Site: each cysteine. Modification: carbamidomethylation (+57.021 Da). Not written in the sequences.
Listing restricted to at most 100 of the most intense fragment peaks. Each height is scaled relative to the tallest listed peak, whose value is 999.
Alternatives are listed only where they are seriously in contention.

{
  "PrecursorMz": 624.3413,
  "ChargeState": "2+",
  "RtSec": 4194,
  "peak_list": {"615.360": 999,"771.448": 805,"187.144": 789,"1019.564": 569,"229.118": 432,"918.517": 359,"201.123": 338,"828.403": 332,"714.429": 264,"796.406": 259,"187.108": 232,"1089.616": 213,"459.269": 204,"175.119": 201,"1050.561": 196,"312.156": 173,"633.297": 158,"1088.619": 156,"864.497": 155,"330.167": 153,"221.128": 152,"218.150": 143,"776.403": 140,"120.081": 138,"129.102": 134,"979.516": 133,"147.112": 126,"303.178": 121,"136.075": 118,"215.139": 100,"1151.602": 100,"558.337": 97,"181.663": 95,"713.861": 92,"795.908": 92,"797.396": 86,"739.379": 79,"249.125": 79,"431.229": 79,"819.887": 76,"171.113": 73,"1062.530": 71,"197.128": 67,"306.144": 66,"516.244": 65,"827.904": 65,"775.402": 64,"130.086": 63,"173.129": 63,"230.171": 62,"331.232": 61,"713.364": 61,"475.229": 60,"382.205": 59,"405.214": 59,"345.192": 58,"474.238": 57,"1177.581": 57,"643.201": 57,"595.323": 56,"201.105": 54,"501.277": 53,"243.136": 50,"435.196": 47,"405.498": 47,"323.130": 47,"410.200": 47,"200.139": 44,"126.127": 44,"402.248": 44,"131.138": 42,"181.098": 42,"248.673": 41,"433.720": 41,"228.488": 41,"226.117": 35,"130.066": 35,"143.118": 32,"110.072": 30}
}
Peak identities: 175.12 = y1; 402.25 = y3; 459.27 = y4; 558.34 = y5; 615.36 = y6; 714.43 = y7; 771.45 = y8; 918.52 = y9; 1019.56 = y10; 229.12 = b2; 330.17 = b3; 501.28 = y10-H2O++; 312.16 = b3-H2O; 516.24 = b5-H2O; 201.12 = a2; 221.13 = TF-CO internal; 249.13 = TF internal; 306.14 = TFG internal; 405.21 = TFGV internal; 120.08 = imm. F
ID: VETFGVGVGQVR (prob. 99%)
Formula: C55H90N16O17 | Calculated mass: 1246.6670 Da | Precursor error: +0.9 ppm | Explained intensity: 47% | Bonds covered: 9 of 11 | From protein: Possible D-xylulose kinase XylB (Xylulokinase) (Xylulose kinase) (xylB, I6Y4K0) | Residues the ladder does not order: V1-E2, Q10-V11

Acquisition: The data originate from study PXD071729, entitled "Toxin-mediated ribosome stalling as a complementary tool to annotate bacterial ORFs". Biological source: Mycobacterium tuberculosis H37Rv. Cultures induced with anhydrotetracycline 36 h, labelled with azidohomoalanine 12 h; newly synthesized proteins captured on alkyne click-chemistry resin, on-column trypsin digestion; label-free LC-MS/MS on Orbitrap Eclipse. Peptides were generated by digestion with trypsin. For these measurements the instrument was Orbitrap Eclipse.